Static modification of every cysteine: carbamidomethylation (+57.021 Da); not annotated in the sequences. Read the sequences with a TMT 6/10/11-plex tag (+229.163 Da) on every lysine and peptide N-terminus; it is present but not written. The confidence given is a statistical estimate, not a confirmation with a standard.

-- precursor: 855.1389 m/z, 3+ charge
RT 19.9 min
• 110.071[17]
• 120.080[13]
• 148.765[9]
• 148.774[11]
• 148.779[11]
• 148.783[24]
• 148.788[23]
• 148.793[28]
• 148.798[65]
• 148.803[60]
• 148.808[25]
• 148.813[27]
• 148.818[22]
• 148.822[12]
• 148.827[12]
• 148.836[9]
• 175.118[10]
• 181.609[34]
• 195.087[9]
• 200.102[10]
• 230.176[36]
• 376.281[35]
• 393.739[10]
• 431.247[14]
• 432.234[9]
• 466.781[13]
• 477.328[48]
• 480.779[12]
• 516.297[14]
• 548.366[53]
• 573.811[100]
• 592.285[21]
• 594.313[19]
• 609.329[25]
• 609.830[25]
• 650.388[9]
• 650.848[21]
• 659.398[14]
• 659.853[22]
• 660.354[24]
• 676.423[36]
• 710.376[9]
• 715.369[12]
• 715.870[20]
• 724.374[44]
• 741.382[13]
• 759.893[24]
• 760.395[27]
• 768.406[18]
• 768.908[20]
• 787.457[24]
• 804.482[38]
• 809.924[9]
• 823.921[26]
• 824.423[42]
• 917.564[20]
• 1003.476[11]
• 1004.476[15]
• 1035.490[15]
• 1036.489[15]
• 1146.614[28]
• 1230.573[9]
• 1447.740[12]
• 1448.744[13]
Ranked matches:
  RYTPNVADATEAQIQQATK, 99%
Modifications: only the fixed ones
Formula: C105[13C]8H185N29[15N]2O36
Calculated monoisotopic mass: 2562.3808 Da
Precursor error: +5.5 ppm
Protein's organism: Escherichia coli
Measured neutral mass: 2562.395 Da
Order taken from the database: R1-T3, P4-N5
Explained peaks:
m/z 376.281: y1+
m/z 477.328: y2+
m/z 548.366: y3+
m/z 676.423: y4+
m/z 804.482: y5+
m/z 917.564: y6+
m/z 650.388: b3+
m/z 431.247: b5++
m/z 480.779: b6++
m/z 516.297: b7++
m/z 1146.614: b8+
m/z 573.811: b8++
m/z 609.329: b9++
m/z 659.853: b10++
m/z 1447.740: b11+
m/z 724.374: b11++
m/z 759.893: b12++
m/z 823.921: b13++
m/z 659.398: y4-NH3+
m/z 787.457: y5-NH3+
m/z 393.739: y5-H2O++
m/z 650.848: b10-H2O++
m/z 715.369: b11-H2O++
m/z 715.870: b11-NH3++
m/z 200.102: int. AQ
m/z 609.830: b9++ isotope
m/z 660.354: b10++ isotope
m/z 760.395: b12++ isotope
m/z 824.423: b13++ isotope
m/z 1448.744: b11+ isotope

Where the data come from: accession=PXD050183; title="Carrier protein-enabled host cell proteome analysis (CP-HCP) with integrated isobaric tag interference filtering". The sample was sourced from Escherichia coli. Sample conditions: strain: DH5-alpha; material: cell lysate digest; medium: LB broth. Protein digestion was performed with trypsin. Data were collected with HCD fragmentation on Orbitrap Fusion.